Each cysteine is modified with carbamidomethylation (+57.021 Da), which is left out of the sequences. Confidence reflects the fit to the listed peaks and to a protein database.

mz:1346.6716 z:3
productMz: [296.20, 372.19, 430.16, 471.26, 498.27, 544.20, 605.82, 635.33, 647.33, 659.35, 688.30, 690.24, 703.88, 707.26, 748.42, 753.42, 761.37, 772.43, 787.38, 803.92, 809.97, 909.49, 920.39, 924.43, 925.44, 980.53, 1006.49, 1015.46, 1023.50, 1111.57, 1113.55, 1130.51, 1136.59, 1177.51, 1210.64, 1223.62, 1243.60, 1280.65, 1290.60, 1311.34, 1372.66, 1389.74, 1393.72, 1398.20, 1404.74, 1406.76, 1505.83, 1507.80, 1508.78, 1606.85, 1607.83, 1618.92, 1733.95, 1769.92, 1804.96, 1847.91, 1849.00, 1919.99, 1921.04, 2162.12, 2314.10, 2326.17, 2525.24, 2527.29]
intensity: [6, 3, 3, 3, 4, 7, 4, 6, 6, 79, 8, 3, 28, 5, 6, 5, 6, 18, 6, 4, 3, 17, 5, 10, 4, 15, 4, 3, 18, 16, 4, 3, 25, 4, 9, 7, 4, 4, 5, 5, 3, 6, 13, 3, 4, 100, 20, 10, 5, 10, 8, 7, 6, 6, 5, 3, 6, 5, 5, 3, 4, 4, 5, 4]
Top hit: H[Oxidation]VCNNLNYVISGINVYNQDADIVPVVMAHLPAGTSAR - 30%
Ion assignments: y7 (659.35), y8 (772.43), y9 (909.49), y10 (980.53), y11 (1111.57), y12 (1210.64), y12++ (605.82), y14 (1406.76), y14++ (703.88), y15 (1505.83), y15++ (753.42), y16 (1618.92), y16++ (809.97), y17 (1733.95), y18 (1804.96), y19 (1919.99), y21 (2162.12), y27++ (1398.20), b9 (1130.51), b10 (1243.60), y14-NH3 (1389.74), internal-VPV (296.20), internal-SGIN (372.19), internal-QDAD (430.16), internal-PVVMA (498.27), internal-PVVMAH (635.33)

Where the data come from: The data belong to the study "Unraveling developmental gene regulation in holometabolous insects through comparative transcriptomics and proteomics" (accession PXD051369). The sample was taken from Bombyx mori. Sample conditions: material: whole animal; time: egg, freshly laid (white); stage: egg. Proteins were subjected to digestion with trypsin. Recorded with HCD fragmentation (instrument: Orbitrap Exploris 480).